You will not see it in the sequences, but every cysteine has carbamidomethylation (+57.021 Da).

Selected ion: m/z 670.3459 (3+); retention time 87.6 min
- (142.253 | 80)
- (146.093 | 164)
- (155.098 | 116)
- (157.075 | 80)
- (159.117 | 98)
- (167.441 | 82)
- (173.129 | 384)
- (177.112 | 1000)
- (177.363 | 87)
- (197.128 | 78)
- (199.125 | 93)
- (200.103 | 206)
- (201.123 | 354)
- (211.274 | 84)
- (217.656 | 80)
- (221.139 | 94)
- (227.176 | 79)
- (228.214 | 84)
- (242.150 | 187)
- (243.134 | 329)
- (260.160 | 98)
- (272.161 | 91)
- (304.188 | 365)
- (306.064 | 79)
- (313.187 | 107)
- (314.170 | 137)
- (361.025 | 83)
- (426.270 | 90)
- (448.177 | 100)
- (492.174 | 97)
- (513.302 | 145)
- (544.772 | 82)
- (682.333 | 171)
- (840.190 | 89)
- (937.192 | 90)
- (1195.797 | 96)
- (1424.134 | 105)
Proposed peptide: SLAQLLGYDLDDNFLAQL, probability 60%
Precursor neutral mass: 2008.016 Da
Peaks accounted for: 173.129 = a2 | 201.123 = b2 | 242.150 = y2-H2O | 243.134 = y2-NH3 | 260.160 = y2 | 272.161 = b3 | 313.187 = y3-H2O | 314.170 = y3-NH3 | 426.270 = y4-H2O | 492.174 = DDNF internal | 513.302 = b5

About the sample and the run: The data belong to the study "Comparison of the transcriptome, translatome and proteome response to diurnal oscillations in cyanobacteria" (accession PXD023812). This sample is of Synechocystis sp. PCC 6803 substr. GT-I origin. The sample: strain: PCC 6803 substrain GT-I; material: cells; medium: BG-11; setting: turbidostat photobioreactor, artificial day-night light regime, 7% CO2. Protease for the digest: trypsin. Note that the data were acquired on Q Exactive HF with HCD fragmentation.